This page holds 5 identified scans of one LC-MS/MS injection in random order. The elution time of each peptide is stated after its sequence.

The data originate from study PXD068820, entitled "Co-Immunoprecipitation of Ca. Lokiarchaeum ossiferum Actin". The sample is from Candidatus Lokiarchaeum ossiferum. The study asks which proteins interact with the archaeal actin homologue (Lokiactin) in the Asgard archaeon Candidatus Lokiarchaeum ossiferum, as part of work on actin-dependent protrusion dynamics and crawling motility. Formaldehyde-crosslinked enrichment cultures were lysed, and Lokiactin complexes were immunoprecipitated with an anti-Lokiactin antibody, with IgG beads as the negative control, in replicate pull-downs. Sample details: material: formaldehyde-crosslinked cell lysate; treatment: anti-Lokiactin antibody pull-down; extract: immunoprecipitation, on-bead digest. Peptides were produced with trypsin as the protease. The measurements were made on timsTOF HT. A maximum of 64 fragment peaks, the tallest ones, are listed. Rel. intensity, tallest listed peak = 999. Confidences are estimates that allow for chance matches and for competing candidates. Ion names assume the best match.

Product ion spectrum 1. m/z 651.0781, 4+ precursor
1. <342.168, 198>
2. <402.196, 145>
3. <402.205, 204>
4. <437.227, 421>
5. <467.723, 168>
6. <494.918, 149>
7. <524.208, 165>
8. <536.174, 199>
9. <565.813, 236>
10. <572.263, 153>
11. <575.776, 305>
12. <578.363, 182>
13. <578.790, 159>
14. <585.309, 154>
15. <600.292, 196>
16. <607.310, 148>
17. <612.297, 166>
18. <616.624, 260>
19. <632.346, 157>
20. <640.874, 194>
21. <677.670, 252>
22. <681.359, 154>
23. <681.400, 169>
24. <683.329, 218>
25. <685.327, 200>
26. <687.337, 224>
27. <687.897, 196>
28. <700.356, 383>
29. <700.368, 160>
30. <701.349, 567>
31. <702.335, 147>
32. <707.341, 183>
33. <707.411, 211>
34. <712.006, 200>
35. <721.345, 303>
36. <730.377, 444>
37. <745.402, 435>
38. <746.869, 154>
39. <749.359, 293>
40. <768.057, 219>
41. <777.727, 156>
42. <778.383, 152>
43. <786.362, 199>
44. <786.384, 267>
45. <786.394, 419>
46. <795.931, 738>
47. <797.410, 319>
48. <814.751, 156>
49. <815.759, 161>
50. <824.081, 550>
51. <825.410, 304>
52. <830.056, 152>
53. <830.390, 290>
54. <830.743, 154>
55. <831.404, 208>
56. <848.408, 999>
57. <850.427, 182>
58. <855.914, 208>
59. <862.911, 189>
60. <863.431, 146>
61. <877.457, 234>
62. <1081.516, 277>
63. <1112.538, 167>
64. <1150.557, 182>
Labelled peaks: 342.168: b5-H2O++, 437.227: b3, 578.363: y5, 585.309: y15+++, 600.292: b4, 683.329: b5-H2O, 687.897: y12++, 701.349: b5, 707.411: y6, 745.402: y13++, 768.057: y19+++, 786.384: b19+++, 795.931: y14++, 824.081: b20+++, 830.390: b6-H2O, 848.408: b6, 855.914: b13++, 877.457: y15++, 1112.538: b8
Possible peptides:
* IWHYTFYTDLRVDPSEHPVLL (near certain)
RT: 58.3 min

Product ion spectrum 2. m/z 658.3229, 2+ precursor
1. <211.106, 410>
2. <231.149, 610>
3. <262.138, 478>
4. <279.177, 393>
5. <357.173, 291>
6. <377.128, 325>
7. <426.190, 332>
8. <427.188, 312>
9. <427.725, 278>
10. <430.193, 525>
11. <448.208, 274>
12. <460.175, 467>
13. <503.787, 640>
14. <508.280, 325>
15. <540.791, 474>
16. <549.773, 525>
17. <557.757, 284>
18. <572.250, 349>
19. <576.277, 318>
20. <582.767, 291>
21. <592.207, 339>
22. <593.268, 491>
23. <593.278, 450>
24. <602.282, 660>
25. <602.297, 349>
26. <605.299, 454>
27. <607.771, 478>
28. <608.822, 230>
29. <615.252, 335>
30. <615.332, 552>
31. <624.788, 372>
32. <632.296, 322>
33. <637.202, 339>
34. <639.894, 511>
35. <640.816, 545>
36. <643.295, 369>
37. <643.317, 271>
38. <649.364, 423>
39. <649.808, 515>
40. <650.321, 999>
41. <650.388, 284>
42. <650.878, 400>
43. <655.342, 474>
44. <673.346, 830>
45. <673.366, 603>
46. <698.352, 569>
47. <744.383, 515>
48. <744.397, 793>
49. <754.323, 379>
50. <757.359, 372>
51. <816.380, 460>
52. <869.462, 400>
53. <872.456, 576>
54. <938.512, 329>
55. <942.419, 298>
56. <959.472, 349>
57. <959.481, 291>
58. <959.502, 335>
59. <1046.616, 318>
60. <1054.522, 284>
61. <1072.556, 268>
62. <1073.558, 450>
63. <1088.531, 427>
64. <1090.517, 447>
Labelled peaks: 211.106: b2-NH3, 262.138: y2, 357.173: b3, 426.190: b4-H2O, 427.188: b4-NH3, 427.725: y8-H2O++, 430.193: y4-H2O, 448.208: y4, 576.277: b11-H2O++, 593.268: y11-NH3++, 643.295: b6, 649.808: precursor-NH3++, 655.342: y6-H2O, 673.346: y6, 744.383: y7, 872.456: y8, 959.481: y9, 1054.522: b10, 1088.531: y10
Possible peptides:
* LNESQAPKADN[+0.9840]K (very likely)
RT: 14.5 min

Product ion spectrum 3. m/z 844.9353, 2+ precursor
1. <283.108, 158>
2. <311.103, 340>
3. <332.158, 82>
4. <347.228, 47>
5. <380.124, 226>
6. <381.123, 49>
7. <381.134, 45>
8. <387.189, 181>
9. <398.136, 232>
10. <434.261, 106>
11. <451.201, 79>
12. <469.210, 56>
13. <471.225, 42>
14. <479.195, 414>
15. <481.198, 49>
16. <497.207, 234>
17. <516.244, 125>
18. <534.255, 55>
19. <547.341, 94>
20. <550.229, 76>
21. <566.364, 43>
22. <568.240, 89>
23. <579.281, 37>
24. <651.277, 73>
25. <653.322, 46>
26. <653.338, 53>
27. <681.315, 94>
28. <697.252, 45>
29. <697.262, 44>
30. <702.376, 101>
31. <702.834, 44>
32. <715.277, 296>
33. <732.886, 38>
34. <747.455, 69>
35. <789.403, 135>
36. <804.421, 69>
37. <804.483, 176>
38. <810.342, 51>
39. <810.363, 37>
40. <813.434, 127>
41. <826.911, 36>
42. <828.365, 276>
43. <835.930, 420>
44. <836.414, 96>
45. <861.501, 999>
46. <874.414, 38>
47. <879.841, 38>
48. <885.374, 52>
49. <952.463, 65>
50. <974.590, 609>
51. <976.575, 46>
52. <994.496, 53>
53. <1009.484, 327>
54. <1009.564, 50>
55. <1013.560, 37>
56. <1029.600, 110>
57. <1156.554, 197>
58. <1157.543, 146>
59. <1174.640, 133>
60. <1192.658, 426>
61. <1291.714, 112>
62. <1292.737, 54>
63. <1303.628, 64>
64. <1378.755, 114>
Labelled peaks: 283.108: a2, 311.103: b2, 332.158: internal W[+31.9898]I, 347.228: y3, 380.124: b3-H2O, 398.136: b3, 434.261: y4, 469.210: a4, 479.195: b4-H2O, 497.207: b4, 547.341: y5, 568.240: internal YSVW[+31.9898], 651.277: b5-CH4SO, 697.262: b5-H2O, 715.277: b5, 747.455: y7, 804.483: y8, 810.342: b6-H2O, 828.365: b6, 835.930: precursor-H2O++, 836.414: precursor-NH3++, 861.501: y9, 885.374: b7, 974.590: y10, 1174.640: y11-H2O, 1192.658: y11, 1291.714: y12, 1378.755: y13
Possible peptides:
* M[+15.9949]YSVW[+31.9898]IGGSILSSLK (very likely)
RT: 57.7 min

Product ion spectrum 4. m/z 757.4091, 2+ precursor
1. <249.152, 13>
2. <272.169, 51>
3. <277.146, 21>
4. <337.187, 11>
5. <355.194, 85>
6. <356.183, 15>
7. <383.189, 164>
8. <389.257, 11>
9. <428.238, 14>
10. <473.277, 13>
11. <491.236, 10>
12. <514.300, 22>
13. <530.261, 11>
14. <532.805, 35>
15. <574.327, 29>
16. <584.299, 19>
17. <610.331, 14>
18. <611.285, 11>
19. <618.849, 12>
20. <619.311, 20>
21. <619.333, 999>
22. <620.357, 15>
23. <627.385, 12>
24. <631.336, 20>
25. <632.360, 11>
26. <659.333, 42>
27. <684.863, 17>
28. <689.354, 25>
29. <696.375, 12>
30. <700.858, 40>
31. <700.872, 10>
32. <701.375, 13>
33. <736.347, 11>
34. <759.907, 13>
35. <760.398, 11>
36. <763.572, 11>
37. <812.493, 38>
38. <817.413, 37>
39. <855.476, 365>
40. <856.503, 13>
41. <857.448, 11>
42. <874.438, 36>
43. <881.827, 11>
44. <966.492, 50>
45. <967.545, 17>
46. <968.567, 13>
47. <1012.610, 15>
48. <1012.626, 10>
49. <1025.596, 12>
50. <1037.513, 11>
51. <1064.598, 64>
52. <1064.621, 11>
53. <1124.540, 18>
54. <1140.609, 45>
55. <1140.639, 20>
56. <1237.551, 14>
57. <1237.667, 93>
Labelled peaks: 272.169: y2, 428.238: y7++, 514.300: y4, 610.331: y11-H2O++, 611.285: internal PN[+0.9840]GIPM, 619.333: y11++, 627.385: y5, 659.333: b6, 700.872: y12++, 701.375: y12++ iso1, 855.476: y7, 968.567: y8, 1025.596: y9, 1140.609: y10, 1237.667: y11
Possible peptides:
* LYPN[+0.9840]GIPMIIEPR (near certain)
RT: 55.5 min

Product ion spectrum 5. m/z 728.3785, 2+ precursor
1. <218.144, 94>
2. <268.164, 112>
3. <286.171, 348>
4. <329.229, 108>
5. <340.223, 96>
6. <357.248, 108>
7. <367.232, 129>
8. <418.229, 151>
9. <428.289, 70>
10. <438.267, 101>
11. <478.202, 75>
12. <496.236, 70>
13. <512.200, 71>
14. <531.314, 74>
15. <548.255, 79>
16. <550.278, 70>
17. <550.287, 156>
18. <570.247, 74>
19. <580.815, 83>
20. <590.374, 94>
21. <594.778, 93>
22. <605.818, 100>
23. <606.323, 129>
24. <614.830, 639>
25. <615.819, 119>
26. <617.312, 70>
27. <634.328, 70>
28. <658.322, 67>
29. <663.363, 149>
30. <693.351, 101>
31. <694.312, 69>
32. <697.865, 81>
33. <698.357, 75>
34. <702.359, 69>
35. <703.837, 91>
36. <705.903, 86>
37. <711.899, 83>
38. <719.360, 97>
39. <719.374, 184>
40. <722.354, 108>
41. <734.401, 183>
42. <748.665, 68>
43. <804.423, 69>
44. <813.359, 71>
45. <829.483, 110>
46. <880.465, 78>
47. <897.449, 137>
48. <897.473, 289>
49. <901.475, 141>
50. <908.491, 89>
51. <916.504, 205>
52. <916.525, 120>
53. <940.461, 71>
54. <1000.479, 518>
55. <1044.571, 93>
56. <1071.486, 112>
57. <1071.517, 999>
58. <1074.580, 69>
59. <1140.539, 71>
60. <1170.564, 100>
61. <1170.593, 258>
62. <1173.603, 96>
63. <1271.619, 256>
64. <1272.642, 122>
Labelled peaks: 268.164: b3-H2O, 286.171: b3, 367.232: b4-H2O, 438.267: b5-H2O, 550.287: y6, 663.363: y7, 719.374: precursor-H2O++, 722.354: b7, 734.401: y8, 897.473: y9, 1000.479: y10, 1071.517: y11, 1170.593: y12, 1271.619: y13
Possible peptides:
* AITVACYAISSSAAK (near certain)
RT: 41.9 min